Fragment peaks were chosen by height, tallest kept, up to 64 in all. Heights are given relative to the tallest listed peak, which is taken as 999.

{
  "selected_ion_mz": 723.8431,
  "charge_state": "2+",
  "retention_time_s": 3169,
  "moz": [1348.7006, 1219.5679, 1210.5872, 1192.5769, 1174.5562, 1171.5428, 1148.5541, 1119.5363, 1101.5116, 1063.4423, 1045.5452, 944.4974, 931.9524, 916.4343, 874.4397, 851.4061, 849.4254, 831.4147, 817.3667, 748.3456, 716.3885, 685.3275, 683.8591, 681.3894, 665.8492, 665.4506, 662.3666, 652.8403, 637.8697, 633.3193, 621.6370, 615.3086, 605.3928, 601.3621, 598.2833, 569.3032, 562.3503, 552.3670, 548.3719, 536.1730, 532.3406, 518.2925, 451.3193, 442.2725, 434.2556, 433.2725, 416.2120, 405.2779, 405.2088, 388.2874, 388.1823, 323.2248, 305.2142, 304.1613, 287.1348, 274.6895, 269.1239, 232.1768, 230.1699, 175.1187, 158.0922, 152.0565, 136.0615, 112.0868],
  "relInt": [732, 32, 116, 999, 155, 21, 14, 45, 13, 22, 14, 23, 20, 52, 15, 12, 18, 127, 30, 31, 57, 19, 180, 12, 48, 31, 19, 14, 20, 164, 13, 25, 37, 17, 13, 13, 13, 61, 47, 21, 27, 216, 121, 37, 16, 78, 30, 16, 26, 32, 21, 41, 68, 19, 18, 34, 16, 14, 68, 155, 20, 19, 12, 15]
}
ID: [TMTpro]-QVS[Phospho]DDLTER (prob. 99%)
PTMs: a TMTpro tag on the N-terminus and phosphorylation on S3 | Molecular formula: C50[13C]7H97N14[15N]2O25P | Bond coverage: 8 of 8 | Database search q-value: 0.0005 | Precursor neutral mass: 1445.672 Da
Annotated peaks:
| m/z | ion |
|---|---|
| 518.2925 | y(4) |
| 633.3193 | y(5) |
| 175.1187 | y(1) |
| 831.4147 | b(5)-H3PO4 |
| 433.2725 | b(1) |
| 305.2142 | whole tag |
| 716.3885 | b(4)-H3PO4 |
| 916.4343 | y(8)-H3PO4 |
| 748.3456 | y(6) |
| 817.3667 | y(7)-H3PO4 |
| 532.3406 | b(2) |
| 405.2088 | y(3) |
| 615.3086 | y(5)-H2O |
| 944.4974 | b(6)-H3PO4 |
| 388.1823 | y(3)-NH3 |
| 158.0922 | y(1)-NH3 |
| 304.1613 | y(2) |
| 287.1348 | y(2)-NH3 |
| 601.3621 | b(3)-H3PO4 |
| 405.2779 | a(1) |
| 112.0868 | imm(R-NH3) |
| 1045.5452 | b(7)-H3PO4 |

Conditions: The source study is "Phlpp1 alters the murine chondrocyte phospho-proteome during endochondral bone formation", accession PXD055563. Biological source: Mus musculus. Experimental condition: material: chondrocytes; extract: phosphopeptide enriched (Fe-NTA); fraction: 12. The peptides come from proteins digested with trypsin. Instrument: Orbitrap Fusion Lumos.